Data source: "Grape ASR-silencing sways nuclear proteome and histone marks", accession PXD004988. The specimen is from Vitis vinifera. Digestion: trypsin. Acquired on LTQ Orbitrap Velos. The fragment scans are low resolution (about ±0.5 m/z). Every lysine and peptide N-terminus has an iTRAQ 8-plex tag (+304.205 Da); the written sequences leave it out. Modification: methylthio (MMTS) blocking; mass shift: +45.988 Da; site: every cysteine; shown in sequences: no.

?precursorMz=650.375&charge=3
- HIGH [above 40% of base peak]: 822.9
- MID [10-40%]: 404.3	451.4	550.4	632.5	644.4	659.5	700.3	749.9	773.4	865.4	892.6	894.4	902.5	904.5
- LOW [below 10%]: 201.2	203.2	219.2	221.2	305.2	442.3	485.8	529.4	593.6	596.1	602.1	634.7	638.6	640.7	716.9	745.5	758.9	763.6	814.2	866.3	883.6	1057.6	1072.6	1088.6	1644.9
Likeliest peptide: VIDLFSSPDVVK with a sodium ion in place of a proton (+21.982 Da) (unlocalised), 0.90
Observed mass: 1948.103 Da
Matched peaks: b3 632.5; y9^2 659.5; y11^2 773.4; y1 451.4; b1 404.3; b10^2 700.3; b11^2 749.9; prec-18^3 644.4; b5 892.6; y2 550.4; y5 883.6; b4 745.5; y7 1057.6; y10^2 716.9; y5^2 442.3; y7^2 529.4; y6^2 485.8